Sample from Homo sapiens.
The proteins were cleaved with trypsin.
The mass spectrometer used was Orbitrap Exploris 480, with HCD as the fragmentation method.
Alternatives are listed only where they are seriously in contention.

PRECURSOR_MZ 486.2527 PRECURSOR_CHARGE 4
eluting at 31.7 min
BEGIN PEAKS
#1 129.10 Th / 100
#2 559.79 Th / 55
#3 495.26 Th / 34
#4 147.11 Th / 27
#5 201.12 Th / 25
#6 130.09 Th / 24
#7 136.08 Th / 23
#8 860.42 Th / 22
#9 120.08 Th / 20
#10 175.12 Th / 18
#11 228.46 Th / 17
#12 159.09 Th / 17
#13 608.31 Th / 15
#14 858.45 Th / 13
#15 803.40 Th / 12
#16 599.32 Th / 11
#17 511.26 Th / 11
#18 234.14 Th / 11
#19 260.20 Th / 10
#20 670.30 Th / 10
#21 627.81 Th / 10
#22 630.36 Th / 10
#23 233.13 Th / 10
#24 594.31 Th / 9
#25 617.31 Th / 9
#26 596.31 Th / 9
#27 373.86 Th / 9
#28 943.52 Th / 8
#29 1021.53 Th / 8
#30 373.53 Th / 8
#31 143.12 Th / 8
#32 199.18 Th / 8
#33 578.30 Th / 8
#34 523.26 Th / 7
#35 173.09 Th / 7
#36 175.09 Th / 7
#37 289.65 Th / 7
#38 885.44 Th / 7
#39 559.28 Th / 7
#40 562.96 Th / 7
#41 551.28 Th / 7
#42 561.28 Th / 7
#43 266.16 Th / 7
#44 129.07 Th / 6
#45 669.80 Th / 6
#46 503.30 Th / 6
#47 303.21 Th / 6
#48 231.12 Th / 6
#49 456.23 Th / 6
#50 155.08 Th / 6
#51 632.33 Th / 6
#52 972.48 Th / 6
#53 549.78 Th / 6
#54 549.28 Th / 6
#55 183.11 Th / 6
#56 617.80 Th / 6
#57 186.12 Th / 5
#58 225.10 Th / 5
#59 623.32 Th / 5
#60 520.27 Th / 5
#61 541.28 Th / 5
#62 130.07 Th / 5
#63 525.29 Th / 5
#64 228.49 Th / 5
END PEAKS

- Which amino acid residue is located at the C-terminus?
  K = lysine.

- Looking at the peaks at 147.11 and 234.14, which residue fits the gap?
  Gap: 87.03 | Match: serine (S) | Residue mass: 87.03

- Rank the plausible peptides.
  KHTQTLDPYNRPWASK - 99%

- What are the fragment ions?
  y1-H2O (129.10), y1-NH3 (130.09), Y immonium (136.08), y1 (147.11), W immonium (159.09), y2 (234.14), b2 (266.16), b5-H2O^2 (289.65), y9^3 (373.53), y9^3 iso1 (373.86), b4 (495.26), y8^2 (511.26), y9-NH3^2 (551.28), y9^2 (559.79), b5-H2O (578.30), b5 (596.31), y10-H2O^2 (608.31), y10^2 (617.31), y7 (858.45), y8 (1021.53)

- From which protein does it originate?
  Zinc finger protein 318 (ZNF318, Q5VUA4), residues 1089 to 1104.

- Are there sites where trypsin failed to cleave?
  missed=1; after K1.

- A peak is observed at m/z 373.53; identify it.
  At m/z 373.53 the ion is y9^3, which denotes the last 9 residues (PYNRPWASK), charge 3+.

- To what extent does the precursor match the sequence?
  By calculation the m/z is 486.2537, which means an error of -2.1 ppm.